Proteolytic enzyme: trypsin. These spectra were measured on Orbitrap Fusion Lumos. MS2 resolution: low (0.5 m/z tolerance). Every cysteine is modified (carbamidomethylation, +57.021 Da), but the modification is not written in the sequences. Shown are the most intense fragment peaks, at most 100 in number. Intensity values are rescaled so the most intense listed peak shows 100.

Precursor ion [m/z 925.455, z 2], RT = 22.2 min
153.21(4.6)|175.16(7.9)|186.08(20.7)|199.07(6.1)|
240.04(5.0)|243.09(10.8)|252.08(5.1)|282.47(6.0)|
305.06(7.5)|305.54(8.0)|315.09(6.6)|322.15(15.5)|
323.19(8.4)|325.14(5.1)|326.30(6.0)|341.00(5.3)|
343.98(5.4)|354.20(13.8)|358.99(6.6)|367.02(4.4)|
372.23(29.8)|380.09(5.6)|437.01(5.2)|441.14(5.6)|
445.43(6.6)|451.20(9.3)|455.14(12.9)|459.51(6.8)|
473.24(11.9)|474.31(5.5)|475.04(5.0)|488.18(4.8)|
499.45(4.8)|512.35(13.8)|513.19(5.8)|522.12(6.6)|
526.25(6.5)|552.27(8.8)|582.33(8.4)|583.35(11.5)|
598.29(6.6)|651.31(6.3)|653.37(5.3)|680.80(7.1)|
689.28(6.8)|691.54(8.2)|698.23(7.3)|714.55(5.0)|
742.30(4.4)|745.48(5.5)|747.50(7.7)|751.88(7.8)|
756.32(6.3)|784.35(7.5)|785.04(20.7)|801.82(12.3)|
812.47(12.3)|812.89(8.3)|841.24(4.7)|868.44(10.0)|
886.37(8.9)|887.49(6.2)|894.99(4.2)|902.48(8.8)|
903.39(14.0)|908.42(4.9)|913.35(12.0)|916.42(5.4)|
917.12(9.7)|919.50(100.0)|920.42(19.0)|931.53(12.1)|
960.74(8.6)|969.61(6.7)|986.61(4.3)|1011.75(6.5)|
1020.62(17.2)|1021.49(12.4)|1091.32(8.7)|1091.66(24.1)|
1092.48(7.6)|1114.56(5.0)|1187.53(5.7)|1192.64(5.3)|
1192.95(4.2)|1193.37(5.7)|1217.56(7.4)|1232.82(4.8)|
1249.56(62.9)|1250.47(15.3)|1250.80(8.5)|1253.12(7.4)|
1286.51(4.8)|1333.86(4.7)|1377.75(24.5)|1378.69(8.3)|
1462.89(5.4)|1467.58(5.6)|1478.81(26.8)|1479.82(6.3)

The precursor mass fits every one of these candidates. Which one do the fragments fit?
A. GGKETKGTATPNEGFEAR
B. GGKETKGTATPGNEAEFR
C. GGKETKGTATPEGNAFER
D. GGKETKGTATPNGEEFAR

B, which is GGKETKGTATPGNEAEFR.

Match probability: 0.99
Fragment ions: 175.16 [y1]; 243.09 [b3]; 322.15 [y2]; 354.20 [b4-18]; 372.23 [b4]; 451.20 [y3]; 455.14 [b5-18]; 473.24 [b5]; 583.35 [b6-18]; 651.31 [y5]; 812.47 [b9-18]; 868.44 [y16^2]; 902.48 [y8-17]; 919.50 [y8]; 920.42 [y8 M+1]; 931.53 [b10]; 1020.62 [y9]; 1021.49 [y9 M+1]; 1091.66 [y10]; 1092.48 [y10 M+1]; 1192.64 [y11]; 1249.56 [y12]; 1250.47 [y12 M+1]; 1377.75 [y13]; 1378.69 [y13 M+1]; 1478.81 [y14]; 1479.82 [y14 M+1]